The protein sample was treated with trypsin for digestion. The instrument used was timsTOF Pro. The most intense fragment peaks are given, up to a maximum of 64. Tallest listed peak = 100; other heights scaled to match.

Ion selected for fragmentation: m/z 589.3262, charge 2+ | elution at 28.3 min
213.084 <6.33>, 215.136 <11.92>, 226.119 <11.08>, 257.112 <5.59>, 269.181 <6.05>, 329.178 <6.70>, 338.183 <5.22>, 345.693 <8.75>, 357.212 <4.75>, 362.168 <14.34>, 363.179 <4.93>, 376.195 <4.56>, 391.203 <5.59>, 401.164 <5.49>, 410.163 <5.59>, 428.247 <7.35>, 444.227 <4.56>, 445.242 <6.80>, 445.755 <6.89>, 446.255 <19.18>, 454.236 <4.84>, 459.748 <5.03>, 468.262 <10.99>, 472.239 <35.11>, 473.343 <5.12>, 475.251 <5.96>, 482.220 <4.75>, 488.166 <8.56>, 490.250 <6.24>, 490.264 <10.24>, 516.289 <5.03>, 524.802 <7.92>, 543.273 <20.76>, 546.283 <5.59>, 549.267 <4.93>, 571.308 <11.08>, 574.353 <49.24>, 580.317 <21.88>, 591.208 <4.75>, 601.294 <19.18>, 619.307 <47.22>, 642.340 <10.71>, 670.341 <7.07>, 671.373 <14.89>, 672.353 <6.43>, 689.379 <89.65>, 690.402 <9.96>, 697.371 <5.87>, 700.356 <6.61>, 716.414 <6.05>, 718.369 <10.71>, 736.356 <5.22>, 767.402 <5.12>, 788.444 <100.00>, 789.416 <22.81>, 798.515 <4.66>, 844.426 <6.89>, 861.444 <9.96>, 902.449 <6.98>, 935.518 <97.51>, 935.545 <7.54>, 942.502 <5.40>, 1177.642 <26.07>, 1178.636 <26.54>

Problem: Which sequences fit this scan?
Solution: EIFVDKEVAK (prob. 0.99)

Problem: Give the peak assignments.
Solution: 215.14 [a2], 357.21 [int KEV], 362.17 [int FVD], 428.25 [y4-H2O], 446.26 [y4], 459.75 [y8-NH3²⁺], 468.26 [y8²⁺], 472.24 [b8-NH3²⁺], 475.25 [int IFVD], 490.26 [int FVDK], 516.29 [y9-NH3²⁺], 524.80 [y9²⁺], 574.35 [y5], 580.32 [prec-H2O²⁺], 671.37 [y6-H2O], 672.35 [y6-NH3], 689.38 [y6], 788.44 [y7], 935.52 [y8], 942.50 [b8-H2O], 1177.64 [prec], 1178.64 [prec+i]

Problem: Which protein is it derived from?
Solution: Complement C3 (LOC106595495, A0A1S3QRL5, Salmo salar), residues 165 to 174; it is shared, with other genes numbering 2.

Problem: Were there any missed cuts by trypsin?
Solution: Yes: after K6 (1 in all).

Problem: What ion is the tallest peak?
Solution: You are looking at y7 at m/z 788.444, which corresponds to the last 7 residues (VDKEVAK), charge 1+.

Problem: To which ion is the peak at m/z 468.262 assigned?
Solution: Assignment for m/z 468.262: y8²⁺, i.e. the last 8 residues (FVDKEVAK), charge 2+.